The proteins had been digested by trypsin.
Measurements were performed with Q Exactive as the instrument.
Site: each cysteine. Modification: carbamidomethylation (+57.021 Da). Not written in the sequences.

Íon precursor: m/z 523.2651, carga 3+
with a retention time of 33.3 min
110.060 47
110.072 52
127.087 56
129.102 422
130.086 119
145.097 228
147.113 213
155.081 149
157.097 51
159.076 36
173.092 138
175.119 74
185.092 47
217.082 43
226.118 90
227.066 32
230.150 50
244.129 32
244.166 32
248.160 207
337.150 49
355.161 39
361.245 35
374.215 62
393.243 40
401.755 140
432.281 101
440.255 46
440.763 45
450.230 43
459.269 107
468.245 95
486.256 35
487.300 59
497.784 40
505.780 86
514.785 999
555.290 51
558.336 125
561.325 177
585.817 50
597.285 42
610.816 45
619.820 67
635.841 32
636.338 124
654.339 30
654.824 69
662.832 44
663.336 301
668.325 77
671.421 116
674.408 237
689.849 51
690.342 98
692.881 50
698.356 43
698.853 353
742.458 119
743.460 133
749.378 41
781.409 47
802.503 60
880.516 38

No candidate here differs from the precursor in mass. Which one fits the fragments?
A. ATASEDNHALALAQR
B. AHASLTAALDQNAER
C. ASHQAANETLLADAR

A, i.e. ATASEDNHALALAQR.

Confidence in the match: very strong
Peak assignments:
imm H 110.072
a2 145.097
b2-H2O 155.081
b2 173.092
y1 175.119
b3-H2O 226.118
b3 244.129
y3 374.215
y4 487.300
y5 558.336
y12^2 662.832
y6 671.421
y13^2 698.356
y7 742.458